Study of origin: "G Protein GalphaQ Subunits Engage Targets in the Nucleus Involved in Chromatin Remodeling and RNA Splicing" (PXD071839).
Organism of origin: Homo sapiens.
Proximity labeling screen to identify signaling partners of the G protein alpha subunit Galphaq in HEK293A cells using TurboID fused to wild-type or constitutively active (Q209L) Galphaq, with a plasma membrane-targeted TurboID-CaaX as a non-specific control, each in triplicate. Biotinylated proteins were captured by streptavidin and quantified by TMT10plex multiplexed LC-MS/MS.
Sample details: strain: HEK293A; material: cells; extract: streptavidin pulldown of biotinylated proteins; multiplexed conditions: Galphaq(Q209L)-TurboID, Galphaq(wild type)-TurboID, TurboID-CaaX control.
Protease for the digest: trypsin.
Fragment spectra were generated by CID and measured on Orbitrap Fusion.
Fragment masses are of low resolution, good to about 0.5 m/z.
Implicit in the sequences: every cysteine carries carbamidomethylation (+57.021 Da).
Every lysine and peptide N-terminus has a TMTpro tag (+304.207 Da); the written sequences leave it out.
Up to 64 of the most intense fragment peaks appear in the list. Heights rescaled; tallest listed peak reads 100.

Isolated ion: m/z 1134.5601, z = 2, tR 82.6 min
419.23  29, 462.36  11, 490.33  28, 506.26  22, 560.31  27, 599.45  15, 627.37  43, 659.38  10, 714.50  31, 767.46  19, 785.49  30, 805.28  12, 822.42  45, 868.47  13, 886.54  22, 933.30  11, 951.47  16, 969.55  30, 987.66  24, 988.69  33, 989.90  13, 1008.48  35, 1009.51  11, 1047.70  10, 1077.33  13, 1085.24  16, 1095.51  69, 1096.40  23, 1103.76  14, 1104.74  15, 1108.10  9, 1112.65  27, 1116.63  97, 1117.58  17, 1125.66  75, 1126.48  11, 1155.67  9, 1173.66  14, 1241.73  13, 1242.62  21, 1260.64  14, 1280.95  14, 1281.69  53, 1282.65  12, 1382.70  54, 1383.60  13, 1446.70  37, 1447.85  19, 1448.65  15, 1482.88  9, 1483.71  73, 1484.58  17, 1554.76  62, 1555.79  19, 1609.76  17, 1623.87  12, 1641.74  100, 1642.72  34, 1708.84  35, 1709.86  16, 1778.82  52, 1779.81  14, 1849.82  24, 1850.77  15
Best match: NAHSATTWSGQ(+0.98)YVGGAEAR
Certainty: firm
Formula: C91[13C]7H147N27[15N]2O33
Matched intensity: 78%
Cleavages seen: 14 of 18
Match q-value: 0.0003
Protein: Streptavidin (P22629)
Residues: 109-127
Neutral mass: 2267.106 Da
Peaks accounted for: 419.23 -> b1 | 462.36 -> a2 | 490.33 -> b2 | 560.31 -> y6 | 599.45 -> a3 | 627.37 -> b3 | 659.38 -> y7 | 714.50 -> b4 | 767.46 -> b5-H2O | 785.49 -> b5 | 822.42 -> y8 | 868.47 -> b6-H2O | 886.54 -> b6 | 951.47 -> y9 | 969.55 -> b7-H2O | 987.66 -> b7 | 1008.48 -> y10 | 1009.51 -> y10 iso1 | 1047.70 -> b18++ | 1095.51 -> y11 | 1096.40 -> y11 iso1 | 1125.66 -> prec-H2O++ | 1155.67 -> b8-H2O | 1173.66 -> b8 | 1242.62 -> b9-H2O | 1260.64 -> b9 | 1281.69 -> y12 | 1282.65 -> y12 iso1 | 1382.70 -> y13 | 1383.60 -> y13 iso1 | 1446.70 -> b11 | 1447.85 -> b11 iso1 | 1483.71 -> y14 | 1484.58 -> y14 iso1 | 1554.76 -> y15 | 1555.79 -> y15 iso1 | 1609.76 -> b12 | 1641.74 -> y16 | 1642.72 -> y16 iso1 | 1708.84 -> b13 | 1709.86 -> b13 iso1 | 1778.82 -> y17 | 1779.81 -> y17 iso1 | 1849.82 -> y18 | 1850.77 -> y18 iso1